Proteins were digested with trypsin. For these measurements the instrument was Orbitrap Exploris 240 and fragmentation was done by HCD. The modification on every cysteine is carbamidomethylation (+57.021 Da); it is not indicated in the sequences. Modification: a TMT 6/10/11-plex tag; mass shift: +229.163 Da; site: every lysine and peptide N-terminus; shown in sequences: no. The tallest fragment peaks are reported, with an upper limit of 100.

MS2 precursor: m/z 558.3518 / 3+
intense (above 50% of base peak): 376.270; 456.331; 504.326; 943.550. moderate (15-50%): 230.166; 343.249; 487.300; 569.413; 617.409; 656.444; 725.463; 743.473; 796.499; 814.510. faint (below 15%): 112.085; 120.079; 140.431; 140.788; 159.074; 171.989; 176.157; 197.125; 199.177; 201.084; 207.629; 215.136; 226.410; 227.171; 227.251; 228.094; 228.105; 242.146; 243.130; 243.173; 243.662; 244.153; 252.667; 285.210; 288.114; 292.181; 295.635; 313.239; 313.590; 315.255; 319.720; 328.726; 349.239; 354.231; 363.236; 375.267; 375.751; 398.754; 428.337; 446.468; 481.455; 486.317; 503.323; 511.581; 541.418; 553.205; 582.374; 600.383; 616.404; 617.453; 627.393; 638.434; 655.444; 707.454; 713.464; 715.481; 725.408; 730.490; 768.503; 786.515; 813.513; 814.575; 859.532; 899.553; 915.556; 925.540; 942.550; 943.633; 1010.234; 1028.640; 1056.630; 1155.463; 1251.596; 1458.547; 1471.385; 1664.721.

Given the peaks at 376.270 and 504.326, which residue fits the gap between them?
The two peaks differ by 128.056; this matches glutamine (Q), residue mass 128.059.

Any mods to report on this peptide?
None to report.

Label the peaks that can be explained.
ion	m/z
y1 +K	376.270
y2 +Q	504.326
y2^2	252.667
y3 +L	617.409
y4 +L	730.490
y5 +E	859.532
b1 +I	343.249
b2 +I	456.331
b3 +I	569.413
b4 +S	656.444
b5 +S	743.473
b6 +A	814.510
b7 +E	943.550
b8 +L	1056.630
y2-18	486.317
y2-17	487.300
y2-17^2	244.153
y3-17	600.383
y4-17	713.464
b4-18	638.434
b5-18	725.463
b6-18	796.499
b7-18	925.540
a1	315.255
a2	428.337
a3	541.418
a5	715.481
a6	786.515
a7	915.556
a8	1028.640
internal-SA	159.074
internal-II-28	199.177
internal-AE	201.084
internal-EL-28	215.136
internal-II	227.171
internal-LQ	242.146
internal-EL	243.130
internal-SAE	288.114
whole tag	230.166

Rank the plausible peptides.
IIISSAELLQK
Certainty: 99%

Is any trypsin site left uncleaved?
Zero missed sites.

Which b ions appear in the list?
b1, b2, b3, b4, b5, b6, b7 and b8.

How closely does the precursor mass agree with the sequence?
The theoretical value, m/z 558.3586, yields a relative error of -12.2 ppm.

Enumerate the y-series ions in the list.
y1, y2, y3, y4 and y5.